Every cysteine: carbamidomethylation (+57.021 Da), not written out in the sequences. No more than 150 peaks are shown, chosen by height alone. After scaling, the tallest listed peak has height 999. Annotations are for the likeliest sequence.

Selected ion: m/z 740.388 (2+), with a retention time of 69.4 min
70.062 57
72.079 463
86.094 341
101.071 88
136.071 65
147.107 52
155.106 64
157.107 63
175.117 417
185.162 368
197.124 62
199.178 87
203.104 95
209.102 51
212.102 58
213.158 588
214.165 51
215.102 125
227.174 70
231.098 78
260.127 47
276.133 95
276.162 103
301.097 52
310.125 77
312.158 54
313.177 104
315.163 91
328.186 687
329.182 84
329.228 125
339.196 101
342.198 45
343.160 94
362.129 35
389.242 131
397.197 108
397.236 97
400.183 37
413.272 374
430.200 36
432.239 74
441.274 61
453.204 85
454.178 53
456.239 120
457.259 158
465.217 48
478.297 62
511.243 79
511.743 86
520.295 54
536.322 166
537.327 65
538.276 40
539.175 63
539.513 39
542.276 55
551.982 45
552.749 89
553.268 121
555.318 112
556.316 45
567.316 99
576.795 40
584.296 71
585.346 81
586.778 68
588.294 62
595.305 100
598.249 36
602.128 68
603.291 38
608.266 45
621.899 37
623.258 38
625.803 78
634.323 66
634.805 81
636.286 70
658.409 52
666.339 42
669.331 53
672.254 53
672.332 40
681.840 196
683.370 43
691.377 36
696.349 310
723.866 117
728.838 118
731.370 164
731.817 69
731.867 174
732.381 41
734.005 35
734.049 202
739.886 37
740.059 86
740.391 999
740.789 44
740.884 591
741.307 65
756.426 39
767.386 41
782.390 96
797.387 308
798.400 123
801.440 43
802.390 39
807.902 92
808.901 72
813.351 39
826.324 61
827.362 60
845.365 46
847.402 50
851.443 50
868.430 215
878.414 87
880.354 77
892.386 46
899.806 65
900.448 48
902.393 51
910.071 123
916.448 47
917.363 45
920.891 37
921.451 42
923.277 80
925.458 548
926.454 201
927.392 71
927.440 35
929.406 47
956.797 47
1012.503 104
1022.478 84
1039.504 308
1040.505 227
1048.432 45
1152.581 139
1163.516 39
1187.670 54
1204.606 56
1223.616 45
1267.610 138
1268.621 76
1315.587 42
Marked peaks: 175.12 = y1 +R, 276.16 = y2 +T, 389.24 = y3 +L, 536.32 = y4 +F, 696.35 = y5 +C, 797.39 = y6 +T, 868.43 = y7 +A, 925.46 = y8 +G, 1039.50 = y9 +N, 1152.58 = y10 +I, 576.80 = y10 2+, 1267.61 = y11 +D, 213.16 = b2 +VL, 328.19 = b3 +D, 441.27 = b4 +I, 555.32 = b5 +N, 683.37 = b7 +GA, 1204.61 = b11, 157.11 = y1-H2O, 1022.48 = y9-NH3, 511.24 = y9-H2O 2+, 511.74 = y9-NH3 2+, 625.80 = y11-NH3 2+, 681.84 = y12-H2O 2+, 538.28 = b5-NH3, 595.31 = b6-NH3, 666.34 = b7-NH3, 767.39 = b8-NH3, 927.44 = b9-NH3, 185.16 = a2, 413.27 = a4, 731.37 = prec-H2O 2+, 731.87 = prec-NH3 2+, 343.16 = int DIN, 400.18 = int DING, 72.08 = imm. V, 86.09 = imm. L/I, 537.33 = y4 iso1, 556.32 = b5 iso1, 926.45 = y8 iso1, 1040.51 = y9 iso1, 1268.62 = y11 iso1
Candidate: VLDINGATCFLTR (99%)
Calculated mass: 1478.7551 Da
Matched intensity: 47%
Cleavages seen: 11 of 12
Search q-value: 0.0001
Source protein: Aminomethyltransferase (L484_014190, W9RJW9)
Precursor neutral mass: 1478.761 Da

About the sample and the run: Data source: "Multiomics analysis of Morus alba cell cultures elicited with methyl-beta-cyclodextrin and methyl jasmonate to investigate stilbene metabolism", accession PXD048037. Sample species: Morus alba. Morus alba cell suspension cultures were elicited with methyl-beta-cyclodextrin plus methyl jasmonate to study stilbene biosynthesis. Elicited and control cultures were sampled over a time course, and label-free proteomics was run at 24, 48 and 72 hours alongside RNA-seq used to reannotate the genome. The peptides come from proteins digested with trypsin. Fragmentation was carried out by CID, with 6550 iFunnel Q-TOF LC/MS as the instrument.